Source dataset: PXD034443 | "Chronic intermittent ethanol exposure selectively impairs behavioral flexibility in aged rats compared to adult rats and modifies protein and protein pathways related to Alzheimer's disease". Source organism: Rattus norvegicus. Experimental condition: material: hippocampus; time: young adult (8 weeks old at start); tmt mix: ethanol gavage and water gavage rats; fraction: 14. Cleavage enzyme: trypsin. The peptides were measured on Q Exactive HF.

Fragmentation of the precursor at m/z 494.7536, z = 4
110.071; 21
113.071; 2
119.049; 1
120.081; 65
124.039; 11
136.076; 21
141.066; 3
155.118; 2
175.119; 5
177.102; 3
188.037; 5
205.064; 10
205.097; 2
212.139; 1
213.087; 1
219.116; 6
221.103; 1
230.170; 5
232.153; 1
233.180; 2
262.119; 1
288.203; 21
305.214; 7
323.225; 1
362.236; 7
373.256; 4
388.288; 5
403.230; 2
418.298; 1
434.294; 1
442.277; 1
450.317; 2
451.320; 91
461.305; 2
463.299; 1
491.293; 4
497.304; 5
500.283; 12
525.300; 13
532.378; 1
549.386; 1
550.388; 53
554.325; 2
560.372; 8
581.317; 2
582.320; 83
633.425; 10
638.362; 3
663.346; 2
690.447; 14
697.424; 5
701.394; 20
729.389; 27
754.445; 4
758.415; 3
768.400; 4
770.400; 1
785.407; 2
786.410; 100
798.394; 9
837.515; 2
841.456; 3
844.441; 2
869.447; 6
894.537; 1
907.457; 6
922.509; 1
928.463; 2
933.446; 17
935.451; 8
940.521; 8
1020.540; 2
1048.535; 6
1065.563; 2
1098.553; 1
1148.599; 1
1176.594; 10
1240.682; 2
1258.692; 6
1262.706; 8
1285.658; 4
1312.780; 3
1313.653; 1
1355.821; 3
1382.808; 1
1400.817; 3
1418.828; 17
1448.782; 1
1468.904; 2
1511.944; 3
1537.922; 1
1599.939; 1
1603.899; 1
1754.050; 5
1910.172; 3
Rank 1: (tmtpro)-WFC(cam)HIQHYPDIR
Chance of being right: 99%
Modifications: a TMTpro tag on the N-terminus and carbamidomethylation on C3; Chemical formula: C86[13C]7H131N23[15N]2O21S; Share of listed intensity explained: 25%; Bond coverage: 11 of 11; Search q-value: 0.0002; Protein match: Eukaryotic translation elongation factor 1 epsilon-1 (Eef1e1, A0A8I6AE61); Protein positions: 145-156; Taxon: Rattus norvegicus; Neutral mass: 1974.985 Da; Order not fixed by the main ion series: none
Fragment annotation: 120.081 -> imm(F), 110.071 -> imm(H), 136.076 -> imm(Y), 288.203 -> y(2), 500.283 -> y(4), 1176.594 -> b(6), 798.394 -> b(3), 935.451 -> b(4), 305.214 -> whole tag, 1048.535 -> b(5), 907.457 -> a(4), 175.119 -> y(1), 491.293 -> b(1), 1285.658 -> a(7), 638.362 -> b(2), 1020.540 -> a(5), 663.346 -> y(5), 403.230 -> y(3), 928.463 -> y(7), 1148.599 -> a(6), 463.299 -> a(1), 770.400 -> a(3), 1313.653 -> b(7)